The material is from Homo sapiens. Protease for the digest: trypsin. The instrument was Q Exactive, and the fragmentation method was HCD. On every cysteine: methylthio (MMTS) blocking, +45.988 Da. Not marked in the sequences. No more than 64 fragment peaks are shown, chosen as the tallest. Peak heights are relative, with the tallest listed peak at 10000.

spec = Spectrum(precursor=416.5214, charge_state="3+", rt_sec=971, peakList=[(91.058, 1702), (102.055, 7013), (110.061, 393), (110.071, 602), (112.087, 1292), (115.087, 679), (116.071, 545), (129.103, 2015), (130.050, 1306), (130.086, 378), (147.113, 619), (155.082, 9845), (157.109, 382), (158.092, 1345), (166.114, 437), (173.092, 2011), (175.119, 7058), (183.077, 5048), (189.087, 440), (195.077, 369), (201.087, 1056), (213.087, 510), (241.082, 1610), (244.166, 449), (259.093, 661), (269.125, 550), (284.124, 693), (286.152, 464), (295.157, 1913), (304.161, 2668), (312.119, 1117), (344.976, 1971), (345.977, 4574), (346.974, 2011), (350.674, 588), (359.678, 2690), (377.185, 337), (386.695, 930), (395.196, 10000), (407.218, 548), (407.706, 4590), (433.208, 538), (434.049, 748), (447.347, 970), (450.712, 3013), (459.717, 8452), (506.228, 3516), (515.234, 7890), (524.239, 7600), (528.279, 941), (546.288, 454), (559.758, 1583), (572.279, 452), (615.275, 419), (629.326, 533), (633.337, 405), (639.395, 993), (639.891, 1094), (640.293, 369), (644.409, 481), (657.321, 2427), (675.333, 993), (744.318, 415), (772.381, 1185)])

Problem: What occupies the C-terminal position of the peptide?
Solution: Arginine, symbol R.

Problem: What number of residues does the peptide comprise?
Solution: It contains 10 residues.

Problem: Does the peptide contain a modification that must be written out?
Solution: No modifications to list.

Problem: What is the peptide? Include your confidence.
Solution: EAEEAEREER
Estimated probability: 99%

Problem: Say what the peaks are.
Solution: 102.055 is a1 | 112.087 is immonium R-NH3 | 157.109 is y1-H2O | 158.092 is y1-NH3 | 173.092 is a2 | 175.119 is y1 | 183.077 is b2-H2O | 201.087 is b2 | 241.082 is int EE-H2O | 259.093 is int EE | 286.152 is y2-H2O | 295.157 is y4++ | 304.161 is y2 | 312.119 is b3-H2O | 350.674 is y5-H2O++ | 359.678 is y5++ | 395.196 is y6++ | 433.208 is y3 | 450.712 is y7-H2O++ | 459.717 is y7++ | 515.234 is y8-H2O++ | 524.239 is y8++ | 559.758 is y9++ | 572.279 is y4-NH3